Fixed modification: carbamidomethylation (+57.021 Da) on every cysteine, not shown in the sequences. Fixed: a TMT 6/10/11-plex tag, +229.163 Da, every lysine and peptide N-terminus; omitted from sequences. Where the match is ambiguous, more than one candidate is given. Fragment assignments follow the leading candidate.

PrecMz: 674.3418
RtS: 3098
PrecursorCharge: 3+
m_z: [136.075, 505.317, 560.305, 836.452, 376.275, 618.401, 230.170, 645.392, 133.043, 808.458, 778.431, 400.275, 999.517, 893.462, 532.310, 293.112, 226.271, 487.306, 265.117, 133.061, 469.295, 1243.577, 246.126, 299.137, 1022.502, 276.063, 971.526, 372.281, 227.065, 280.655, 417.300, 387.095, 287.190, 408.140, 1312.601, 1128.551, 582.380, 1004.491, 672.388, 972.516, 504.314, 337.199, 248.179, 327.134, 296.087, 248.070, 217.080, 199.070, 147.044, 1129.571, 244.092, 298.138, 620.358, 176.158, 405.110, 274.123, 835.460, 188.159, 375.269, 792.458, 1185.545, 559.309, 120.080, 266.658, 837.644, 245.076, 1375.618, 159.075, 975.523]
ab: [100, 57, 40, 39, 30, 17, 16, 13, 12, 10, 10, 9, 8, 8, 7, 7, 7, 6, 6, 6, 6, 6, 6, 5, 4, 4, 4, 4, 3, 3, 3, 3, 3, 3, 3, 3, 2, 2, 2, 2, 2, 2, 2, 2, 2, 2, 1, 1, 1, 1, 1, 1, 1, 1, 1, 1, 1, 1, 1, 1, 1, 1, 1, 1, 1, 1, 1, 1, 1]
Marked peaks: 376.275 [y1 +K]; 505.317 [y2 +E]; 618.401 [y3 +I]; 778.431 [y4 +C]; 893.462 [y5 +D]; 1022.502 [y6 +E]; 287.190 [b1 +G]; 400.275 [b2 +L]; 560.305 [b3 +C]; 836.452 [b5 +LY]; 999.517 [b6 +Y]; 1128.551 [b7 +E]; 1243.577 [b8 +D]; 487.306 [y2-H2O]; 1004.491 [y6-H2O]; 372.281 [a2]; 532.310 [a3]; 808.458 [a5]; 971.526 [a6]; 217.080 [internal-ED-CO]; 227.065 [internal-ED-H2O]; 245.076 [internal-ED]; 246.126 [internal-LC-CO]; 248.070 [internal-DC-CO]; 265.117 [internal-YE-CO]; 274.123 [internal-LC]; 276.063 [internal-DC]; 293.112 [internal-YE]; 299.137 [internal-YY-CO]; 327.134 [internal-YY]; 408.140 [internal-YED]; 133.043 [imm. C(cam)]; 136.075 [imm. Y]; 230.170 [cleaved tag]
Match: GLCLYYEDCIEK
P(correct): 0.99
Other candidates: none in contention
Calculated mass: 2020.0051 Da; Precursor error: -0.8 ppm; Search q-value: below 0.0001; Organism: Homo sapiens; Precursor neutral mass: 2020.004 Da; Order taken from the database: L4-Y5

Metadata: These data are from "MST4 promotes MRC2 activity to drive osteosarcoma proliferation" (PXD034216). Species sampled: Homo sapiens. Conditions of this sample: strain: SaOS-2; material: osteosarcoma cells; tmt mix: MST4 overexpression and empty vector control, three replicates each. Digestion: trypsin. The spectra come from Orbitrap Fusion, and fragmentation was by HCD.